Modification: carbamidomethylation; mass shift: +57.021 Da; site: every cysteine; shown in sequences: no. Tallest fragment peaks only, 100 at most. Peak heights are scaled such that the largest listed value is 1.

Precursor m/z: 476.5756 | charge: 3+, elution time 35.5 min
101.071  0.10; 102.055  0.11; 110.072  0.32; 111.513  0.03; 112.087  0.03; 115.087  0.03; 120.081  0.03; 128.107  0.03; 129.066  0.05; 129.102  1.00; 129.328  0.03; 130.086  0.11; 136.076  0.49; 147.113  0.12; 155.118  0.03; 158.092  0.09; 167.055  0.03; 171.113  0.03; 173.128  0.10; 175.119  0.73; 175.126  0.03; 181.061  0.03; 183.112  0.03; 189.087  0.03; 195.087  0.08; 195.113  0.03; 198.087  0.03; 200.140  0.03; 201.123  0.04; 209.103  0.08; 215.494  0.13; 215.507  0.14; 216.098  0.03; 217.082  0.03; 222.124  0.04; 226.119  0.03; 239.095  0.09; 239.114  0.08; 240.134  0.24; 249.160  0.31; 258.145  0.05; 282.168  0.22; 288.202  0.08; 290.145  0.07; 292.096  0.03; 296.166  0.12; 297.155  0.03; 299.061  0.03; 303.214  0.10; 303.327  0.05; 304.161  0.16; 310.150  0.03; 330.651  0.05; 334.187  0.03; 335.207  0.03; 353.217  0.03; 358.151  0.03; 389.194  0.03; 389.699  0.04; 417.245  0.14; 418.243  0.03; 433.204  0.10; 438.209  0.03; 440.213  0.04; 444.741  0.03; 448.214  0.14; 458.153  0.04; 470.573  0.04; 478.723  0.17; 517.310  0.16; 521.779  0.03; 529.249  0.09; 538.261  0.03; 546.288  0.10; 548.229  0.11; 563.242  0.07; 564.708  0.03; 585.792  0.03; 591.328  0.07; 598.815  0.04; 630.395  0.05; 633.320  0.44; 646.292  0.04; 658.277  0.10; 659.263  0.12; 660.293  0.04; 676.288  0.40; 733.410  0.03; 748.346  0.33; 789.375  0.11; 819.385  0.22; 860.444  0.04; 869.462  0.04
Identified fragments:
175.12 → y1
304.16 → y2
417.25 → y3
546.29 → y4
633.32 → y5
748.35 → y6
819.39 → y7
478.72 → y8^2
529.25 → y9^2
585.79 → y10^2
258.15 → b2
158.09 → y1-NH3
240.13 → b2-H2O
353.22 → b3-H2O
591.33 → b5-H2O
296.17 → b5-H2O^2
389.19 → b7-H2O^2
433.20 → b8-NH3^2
102.06 → a1
470.57 → parent-H2O^3
310.15 → THA internal
110.07 → H immonium
112.09 → R-NH3 immonium
Top hit: EKLTHAN[+0.9840]SEIER [secure, 99%]
Formula: C59H98N18O23
Bonds covered: 10 of 11
Order taken from the database: E1-K2

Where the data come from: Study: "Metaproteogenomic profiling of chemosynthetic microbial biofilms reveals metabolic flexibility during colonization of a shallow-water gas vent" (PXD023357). Conditions of this sample: organism: microbial mat metagenome (Epsilon- and Gammaproteobacteria); material: filamentous microbial biofilm; setting: shallow-water marine gas vent, about 3 m depth; extract: total protein, Laemmli buffer and urea, in-gel trypsin digest; method: label-free nanoLC-MS/MS, C18, Q Exactive HF, data-dependent acquisition. Enzymatic digestion was performed using trypsin.